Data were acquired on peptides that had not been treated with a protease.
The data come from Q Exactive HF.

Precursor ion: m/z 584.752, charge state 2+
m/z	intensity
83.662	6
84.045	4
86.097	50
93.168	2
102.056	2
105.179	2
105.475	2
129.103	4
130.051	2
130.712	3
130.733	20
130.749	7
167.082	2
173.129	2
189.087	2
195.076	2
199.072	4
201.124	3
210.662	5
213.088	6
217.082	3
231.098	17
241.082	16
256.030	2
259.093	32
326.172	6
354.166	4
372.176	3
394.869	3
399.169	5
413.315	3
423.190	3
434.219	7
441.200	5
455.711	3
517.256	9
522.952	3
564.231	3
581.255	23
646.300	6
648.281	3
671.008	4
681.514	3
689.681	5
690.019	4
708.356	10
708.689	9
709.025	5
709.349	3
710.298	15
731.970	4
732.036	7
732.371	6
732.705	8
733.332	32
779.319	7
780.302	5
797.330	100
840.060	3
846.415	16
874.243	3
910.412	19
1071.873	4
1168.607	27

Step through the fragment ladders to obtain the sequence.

Precursor m/z = 584.752, charge = 2+, neutral mass = 1167.489 Da.

y ions, from the C-terminus, starting at water plus a proton (19.018):
y? 434.219: +415.201 = a gap, left open
y? 581.255: +147.036 = M(+15.99)
y? 710.298: +129.043 = E
y? 797.330: +87.032 = S
y? 910.412: +113.082 = L/I
The gap from the last y ion to the whole peptide (MH+) is 258.08, which corresponds to possibly E + E

b ladder as read from the N-terminus, with a proton (1.007) as the base:
b2 259.093: +258.086 = possibly E + E
b3 372.176: +113.083 = L/I

Sequence with mass gaps: <258.086>LSEM[Oxidation]<415.201>. Mass does not tell L from I, so L stands for either.

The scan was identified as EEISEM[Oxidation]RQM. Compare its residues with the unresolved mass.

The gap of 258.086 is EE, calculated 258.085.
The gap of 415.201 is RQM, calculated 415.200.
Whole peptide: calculated 1167.490 Da, measured 1167.489.

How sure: 0.95
Fragment annotation: y_6 = 797.330 | immonium L/I = 86.097 | y_6-CH4SO = 733.332 | b_2 = 259.093 | y_4 = 581.255 | y_7 = 910.412 | a_2 = 231.098 | b_2-H2O = 241.082 | y_7-CH4SO = 846.415 | y_5 = 710.298 | y_4-CH4SO = 517.256 | y_6-H2O = 779.319 | y_3 = 434.219 | y_5-CH4SO = 646.300 | b_4-H2O = 441.200 | y_6-NH3 = 780.302 | y_6^2+ = 399.169 | b_3-H2O = 354.166 | immonium E-H2O = 84.045 | int SE-H2O = 199.072 | y_4-NH3 = 564.231 | int SE = 217.082 | int IS = 201.124 | y_7^2+ = 455.711 | b_3 = 372.176 | a_1 = 102.056 | int SE-CO = 189.087 | int IS-CO = 173.129